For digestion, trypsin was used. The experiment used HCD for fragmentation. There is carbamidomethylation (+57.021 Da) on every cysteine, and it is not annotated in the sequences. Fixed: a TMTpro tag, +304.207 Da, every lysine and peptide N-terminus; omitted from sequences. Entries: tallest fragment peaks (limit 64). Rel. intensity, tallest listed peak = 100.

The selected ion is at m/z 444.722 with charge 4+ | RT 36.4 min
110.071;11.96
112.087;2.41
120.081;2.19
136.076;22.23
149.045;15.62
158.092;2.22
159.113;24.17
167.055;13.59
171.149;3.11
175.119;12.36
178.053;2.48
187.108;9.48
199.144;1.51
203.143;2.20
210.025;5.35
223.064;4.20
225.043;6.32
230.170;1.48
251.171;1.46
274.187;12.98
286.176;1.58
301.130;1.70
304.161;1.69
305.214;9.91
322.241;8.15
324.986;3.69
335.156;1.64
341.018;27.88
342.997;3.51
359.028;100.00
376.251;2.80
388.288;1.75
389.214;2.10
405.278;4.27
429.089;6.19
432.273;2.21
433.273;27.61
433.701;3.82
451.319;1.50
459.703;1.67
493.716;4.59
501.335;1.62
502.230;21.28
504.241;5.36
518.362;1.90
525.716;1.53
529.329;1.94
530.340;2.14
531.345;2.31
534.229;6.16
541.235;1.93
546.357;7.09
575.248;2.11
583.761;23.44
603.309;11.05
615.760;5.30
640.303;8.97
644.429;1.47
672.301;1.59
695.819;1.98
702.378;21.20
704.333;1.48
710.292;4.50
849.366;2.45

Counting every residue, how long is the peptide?
The peptide has 10 residues.

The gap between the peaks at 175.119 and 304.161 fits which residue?
The gap is 129.042, which matches glutamate (E), residue mass 129.043.

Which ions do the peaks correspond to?
433.273 b_1, 583.761 y_8-CH4SO++, 136.076 imm Y, 502.230 y_7-CH4SO++, 175.119 y_1, 110.071 imm H, 305.214 intact tag, 640.303 y_9-CH4SO++, 546.357 b_2, 534.229 y_7++, 615.760 y_8++, 710.292 y_5-CH4SO, 405.278 a_1, 112.087 imm R-NH3, 158.092 y_1-NH3, 529.329 b_2-NH3, 518.362 a_2, 304.161 y_2, 672.301 y_9++, 525.716 y_7-NH3++

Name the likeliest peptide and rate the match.
QIYHRYCM(ox)ER, secure

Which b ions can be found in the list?
b1 and b2.

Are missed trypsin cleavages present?
1 left uncut: after R5.